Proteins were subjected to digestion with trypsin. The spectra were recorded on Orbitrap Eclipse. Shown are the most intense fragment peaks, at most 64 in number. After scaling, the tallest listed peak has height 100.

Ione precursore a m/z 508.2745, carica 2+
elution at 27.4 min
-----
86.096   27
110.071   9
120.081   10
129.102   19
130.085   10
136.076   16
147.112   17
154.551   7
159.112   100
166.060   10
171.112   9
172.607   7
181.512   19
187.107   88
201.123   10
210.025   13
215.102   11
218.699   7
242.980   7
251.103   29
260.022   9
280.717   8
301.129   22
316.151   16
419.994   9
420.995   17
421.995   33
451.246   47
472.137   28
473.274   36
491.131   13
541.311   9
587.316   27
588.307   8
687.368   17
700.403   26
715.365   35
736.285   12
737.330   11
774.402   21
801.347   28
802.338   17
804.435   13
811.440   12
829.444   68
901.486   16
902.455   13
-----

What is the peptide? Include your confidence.
  SVELNPTQK (99%)

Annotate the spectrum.
86.096: imm(L/I)
129.102: y1-H2O
130.085: y1-NH3
147.112: y1
159.112: a2
187.107: b2
316.151: b3
473.274: y4
587.316: y5
700.403: y6
811.440: y7-H2O
829.444: y7

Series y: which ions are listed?
y1, y4, y5, y6 and y7.

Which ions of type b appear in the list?
b2 and b3.

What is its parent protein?
RanBP2-like and GRIP domain-containing protein 3 (RGPD3, A6NKT7), residues 86 to 94; number of other genes with the same peptide: 4.